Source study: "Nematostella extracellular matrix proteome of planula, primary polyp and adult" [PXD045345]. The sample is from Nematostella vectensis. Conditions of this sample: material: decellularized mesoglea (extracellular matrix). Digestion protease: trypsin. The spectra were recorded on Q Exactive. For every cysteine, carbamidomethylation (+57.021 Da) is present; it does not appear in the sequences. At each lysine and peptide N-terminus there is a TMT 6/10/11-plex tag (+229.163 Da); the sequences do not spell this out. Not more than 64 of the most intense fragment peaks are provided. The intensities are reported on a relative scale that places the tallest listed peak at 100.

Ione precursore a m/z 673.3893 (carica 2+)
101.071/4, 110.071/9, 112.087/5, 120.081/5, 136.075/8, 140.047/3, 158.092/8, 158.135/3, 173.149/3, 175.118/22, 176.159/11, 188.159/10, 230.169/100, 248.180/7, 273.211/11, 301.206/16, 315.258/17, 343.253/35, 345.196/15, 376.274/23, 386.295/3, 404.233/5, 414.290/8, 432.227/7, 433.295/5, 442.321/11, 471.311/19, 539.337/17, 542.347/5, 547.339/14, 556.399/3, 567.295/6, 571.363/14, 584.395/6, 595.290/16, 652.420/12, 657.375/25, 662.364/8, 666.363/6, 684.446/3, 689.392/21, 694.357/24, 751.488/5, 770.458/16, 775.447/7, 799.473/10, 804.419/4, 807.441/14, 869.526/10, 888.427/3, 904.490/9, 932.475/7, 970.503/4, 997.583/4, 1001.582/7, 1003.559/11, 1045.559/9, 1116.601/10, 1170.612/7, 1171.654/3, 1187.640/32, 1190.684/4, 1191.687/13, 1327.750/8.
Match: AIQDLVQSSR
P(correct): 0.90
Formula: C54[13C]4H101N16[15N]O19
Calculated monoisotopic mass: 1344.7564 Da
Mass error: +5.7 ppm
Explained intensity: 39%
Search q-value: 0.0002
Protein: CDK5 regulatory subunit-associated protein 2/Myomegalin coiled coil domain-containing protein (NEMVEDRAFT_v1g219689, A7SYW1)
Organism: Nematostella vectensis
Residues the ladder does not order: none
Marked peaks: y1 175.12; y6 689.39; y6^2+ 345.20; y7 804.42; y8 932.48; y9 1045.56; b1 301.21; b2 414.29; b3 542.35; b4 657.38; b5 770.46; b6 869.53; b7 997.58; b9 1171.65; y1-17 158.09; a1 273.21; a2 386.30; Imm-Q 101.07; Imm-R-17 112.09; whole tag 230.17